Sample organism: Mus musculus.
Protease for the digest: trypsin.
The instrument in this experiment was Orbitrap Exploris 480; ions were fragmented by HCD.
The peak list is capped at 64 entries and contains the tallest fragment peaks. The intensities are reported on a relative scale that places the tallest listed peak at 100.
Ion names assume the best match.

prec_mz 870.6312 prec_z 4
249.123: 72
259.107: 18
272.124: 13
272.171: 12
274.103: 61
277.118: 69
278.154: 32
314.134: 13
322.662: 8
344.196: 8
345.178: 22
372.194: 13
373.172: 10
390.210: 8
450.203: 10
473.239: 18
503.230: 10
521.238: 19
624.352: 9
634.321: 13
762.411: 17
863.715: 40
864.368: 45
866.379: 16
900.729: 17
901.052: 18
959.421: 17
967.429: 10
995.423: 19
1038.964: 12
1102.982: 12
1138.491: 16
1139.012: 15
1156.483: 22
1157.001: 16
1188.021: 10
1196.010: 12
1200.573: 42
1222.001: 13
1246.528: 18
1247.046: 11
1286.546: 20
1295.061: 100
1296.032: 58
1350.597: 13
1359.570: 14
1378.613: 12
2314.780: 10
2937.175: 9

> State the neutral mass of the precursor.
The neutral mass is 3478.496 Da, from (m/z − 1.00728) × 4.

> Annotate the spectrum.
mz,ion
278.154,y2
450.203,y4
521.238,y5
634.321,y6
762.411,y7
1378.613,y12
503.230,y13^3
866.379,y15^2
959.421,y16^2
1102.982,y19^2
1138.491,y20^2
1196.010,y21^2
1246.528,y22^2
1295.061,y23^2
863.715,y23^3
277.118,b2
1359.570,b24^2
1286.546,y23-17^2
1350.597,y24-18^2
259.107,b2-18
372.194,b3-18
473.239,b4-18
249.123,a2
272.124,int(GDV)
274.103,int(TGD)
314.134,int(PTD)
373.172,int(EDK)

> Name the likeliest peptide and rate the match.
EFITGDVEPTDAESAWHSENEEEDKLAGDMK
Confidence: very high, 99%
Competing matches: none found

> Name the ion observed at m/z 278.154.
You are looking at y2 at m/z 278.154, which corresponds to the last 2 residues (MK), charge 1+.

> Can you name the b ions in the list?
b2 and b24.